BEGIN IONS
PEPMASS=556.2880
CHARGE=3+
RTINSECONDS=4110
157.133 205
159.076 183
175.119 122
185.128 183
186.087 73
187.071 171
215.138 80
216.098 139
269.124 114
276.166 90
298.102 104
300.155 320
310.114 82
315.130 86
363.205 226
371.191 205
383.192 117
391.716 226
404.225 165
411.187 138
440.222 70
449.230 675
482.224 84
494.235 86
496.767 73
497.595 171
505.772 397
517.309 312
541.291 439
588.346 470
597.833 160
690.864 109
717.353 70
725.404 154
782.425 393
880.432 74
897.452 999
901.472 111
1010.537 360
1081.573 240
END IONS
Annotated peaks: y1 +R at 175.12 | y2 +T at 276.17 | y3 +Q at 404.23 | y4 +L at 517.31 | y5 +A at 588.35 | y6 +H at 725.40 | y6++ at 363.21 | y7 +G at 782.43 | y7++ at 391.72 | y8 +N(+0.98) at 897.45 | y8++ at 449.23 | y9 +L at 1010.54 | y9++ at 505.77 | y10 +A at 1081.57 | y10++ at 541.29 | y11++ +I at 597.83 | y13++ +GE at 690.86 | b2 +AS at 159.08 | y8-NH3 at 880.43 | y8-H2O++ at 440.22 | y9-H2O++ at 496.77 | b3-H2O at 269.12 | IA-CO internal at 157.13 | IA internal at 185.13 | QG internal at 186.09 | GE internal at 187.07 | SQ internal at 216.10 | GEI internal at 300.16 | N(+0.98)GH internal at 310.11 | QGE internal at 315.13 | GEIA internal at 371.19
Candidate sequences:
1) ASQGEIALN(+0.98)GHALQTR, almost certain
Elemental formula: C69H115N23O25; Theoretical neutral mass: 1665.8434 Da; Error: -0.8 ppm; Protein match: Pyruvate carboxylase (pyc, Q5LU87); Residues: 332-347; Measured neutral mass: 1665.842 Da

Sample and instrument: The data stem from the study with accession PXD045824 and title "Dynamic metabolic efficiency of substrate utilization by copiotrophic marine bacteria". Species listed for the study: Alteromonas macleodii and Ruegeria pomeroyi DSS-3. Experimental condition: strain: DSS-3; material: cells; medium: acetate. The proteins were cleaved with trypsin. What were the spectra measured on? Orbitrap Fusion.